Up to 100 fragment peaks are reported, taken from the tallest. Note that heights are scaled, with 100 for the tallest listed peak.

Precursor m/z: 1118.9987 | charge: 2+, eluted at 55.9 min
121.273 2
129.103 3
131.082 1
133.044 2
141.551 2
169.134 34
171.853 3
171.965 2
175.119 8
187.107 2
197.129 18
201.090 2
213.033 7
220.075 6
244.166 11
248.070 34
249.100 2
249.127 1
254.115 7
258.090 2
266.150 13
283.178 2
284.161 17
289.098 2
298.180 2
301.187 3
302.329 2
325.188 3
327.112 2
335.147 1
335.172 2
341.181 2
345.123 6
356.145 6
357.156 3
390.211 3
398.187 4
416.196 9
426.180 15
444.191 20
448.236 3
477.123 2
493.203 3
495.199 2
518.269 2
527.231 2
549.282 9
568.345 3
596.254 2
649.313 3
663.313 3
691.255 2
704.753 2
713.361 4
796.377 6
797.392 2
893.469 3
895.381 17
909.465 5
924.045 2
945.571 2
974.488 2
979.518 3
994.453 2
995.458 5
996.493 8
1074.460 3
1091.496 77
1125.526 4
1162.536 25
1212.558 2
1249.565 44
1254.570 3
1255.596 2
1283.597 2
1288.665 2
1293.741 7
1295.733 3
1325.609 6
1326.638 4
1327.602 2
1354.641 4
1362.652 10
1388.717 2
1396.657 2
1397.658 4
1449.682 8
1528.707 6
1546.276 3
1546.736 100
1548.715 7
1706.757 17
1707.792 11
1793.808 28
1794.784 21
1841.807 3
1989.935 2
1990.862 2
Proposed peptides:
1. SC(cam)PVSC(cam)PSLSAPVGC(cam)ETIC(cam)R - very high
Chemical formula: C89H149N27O32S4 | Calculated mass: 2235.9745 Da | Explained intensity: 71% | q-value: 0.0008 | Stretches of unproven order: S1-C2, G14-E16
Assignments: 175.119 is y1, 335.147 is y2, 448.236 is y3, 549.282 is y4, 895.381 is y7, 994.453 is y8, 1091.496 is y9, 1162.536 is y10, 1249.565 is y11, 1362.652 is y12, 1449.682 is y13, 1546.736 is y14, 1706.757 is y15, 1793.808 is y16, 1989.935 is y18, 995.458 is y18^2, 248.070 is b2, 345.123 is b3, 444.191 is b4, 691.255 is b6, 1074.460 is y9-NH3, 1528.707 is y14-H2O, 327.112 is b3-H2O, 426.180 is b4-H2O, 220.075 is a2, 416.196 is a4, 169.134 is PV-CO internal, 187.107 is VS internal, 197.129 is PV internal, 258.090 is C(cam)P internal, 266.150 is PVS-H2O internal, 284.161 is PVS internal, 325.188 is APVG internal, 133.044 is C(cam) immonium

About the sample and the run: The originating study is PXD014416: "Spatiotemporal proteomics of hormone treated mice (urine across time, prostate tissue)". Source organism: Mus musculus. Experimental condition: material: prostate; treatment: untreated; time: 8 weeks. Protease used: trypsin. These are HCD spectra acquired on Q Exactive.